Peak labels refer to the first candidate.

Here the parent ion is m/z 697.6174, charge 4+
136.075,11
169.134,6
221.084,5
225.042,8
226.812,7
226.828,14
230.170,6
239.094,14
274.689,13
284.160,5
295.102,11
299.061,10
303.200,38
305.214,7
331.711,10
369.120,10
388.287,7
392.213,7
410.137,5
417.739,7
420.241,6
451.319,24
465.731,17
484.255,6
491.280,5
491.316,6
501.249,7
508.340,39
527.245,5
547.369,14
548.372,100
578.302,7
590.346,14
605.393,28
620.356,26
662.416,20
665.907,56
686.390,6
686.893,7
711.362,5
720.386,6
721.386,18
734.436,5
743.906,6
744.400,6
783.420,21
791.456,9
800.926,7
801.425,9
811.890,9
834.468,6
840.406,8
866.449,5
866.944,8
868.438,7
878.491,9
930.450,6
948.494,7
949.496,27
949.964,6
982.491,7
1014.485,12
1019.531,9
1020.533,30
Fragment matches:
451.32: y1 +K[+304.2071]
548.37: y2 +P
274.69: y2(2+)
420.24: b1 +[+304.2071]-D
491.28: b2 +A
711.36: b4 +YG
840.41: b5 +E
686.39: b7(2+) +VK[+304.2071]
743.91: b8(2+) +D
800.93: b9(2+) +N
866.45: b10(2+) +M
410.14: FM[+15.9949]D internal
136.08: Y immonium
305.21: whole tag
686.89: b7(2+) M+1
744.40: b8(2+) M+1
801.43: b9(2+) M+1
866.94: b10(2+) M+1
Putative peptide: [+304.2071]-DAYGEVK[+304.2071]DNMFM[+15.9949]DVPK[+304.2071] - 85%; or [+304.2071]-DAYGEVK[+304.2071]DNM[+15.9949]FMDVPK[+304.2071] - 10%
Modified residues: a TMTpro tag on the N-terminus, a TMTpro tag on K7, oxidation on M12 and a TMTpro tag on K16 | Formula: C105[13C]21H198N22[15N]6O37S2 | Theoretical neutral mass: 2786.4441 Da | Precursor error: -1.3 ppm | Matched intensity: 28% | Stretches of unproven order: Y3-G4, V6-K7, F11-V14

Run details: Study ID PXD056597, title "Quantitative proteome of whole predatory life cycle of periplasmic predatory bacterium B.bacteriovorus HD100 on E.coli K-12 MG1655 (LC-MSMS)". The sample material stems from Bdellovibrio bacteriovorus HD100. Sample details: strain: HD100 and K-12 MG1655; material: cell pellet; genotype: wild type; medium: Ca/HEPES buffer. enzyme=trypsin. Spectra from Orbitrap Fusion Lumos.